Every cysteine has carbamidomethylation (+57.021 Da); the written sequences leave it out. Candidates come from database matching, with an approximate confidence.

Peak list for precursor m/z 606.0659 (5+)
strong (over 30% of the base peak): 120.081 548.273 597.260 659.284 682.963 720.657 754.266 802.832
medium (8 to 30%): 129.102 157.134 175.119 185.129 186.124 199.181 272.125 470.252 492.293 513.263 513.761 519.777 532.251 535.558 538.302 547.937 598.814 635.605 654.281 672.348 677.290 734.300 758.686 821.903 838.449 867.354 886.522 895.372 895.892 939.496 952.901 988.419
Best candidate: CSCAAGFLLAADGKHCEDVNECETRR, strong
Molecular formula: C120H192N40O44S4; Calculated mass: 3025.2899 Da; Precursor mass error: +1.1 ppm; Matched intensity: 66%; Bonds covered: 11 of 25; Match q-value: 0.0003; Organism: Mus musculus; Measured neutral mass: 3025.293 Da; Residues the ladder does not order: C1-F7, G13-K14, E17-D18, V19-R25
Explained peaks: 682.96 y17+++, 802.83 y12++, 659.28 y16+++, 720.66 y18+++, 120.08 immonium F, 597.26 y14+++, 754.27 b7, 734.30 y11++, 532.25 y8++, 635.61 y15+++, 535.56 y12+++, 988.42 y16++, 867.35 b8, 952.90 y15++, 175.12 y1, 185.13 int LA, 186.12 int GK, 654.28 y10++, 157.13 int LA-CO

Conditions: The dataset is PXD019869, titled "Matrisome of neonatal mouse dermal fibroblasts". Material from Mus musculus was analysed. Sample details: material: extracellular matrix deposited by neonatal dermal fibroblasts; genotype: wild type; extract: decellularized matrix, urea solubilized, deglycosylated, Lys-C/trypsin digest. The enzyme used for digestion was trypsin. Acquisition was done on LTQ Orbitrap Velos.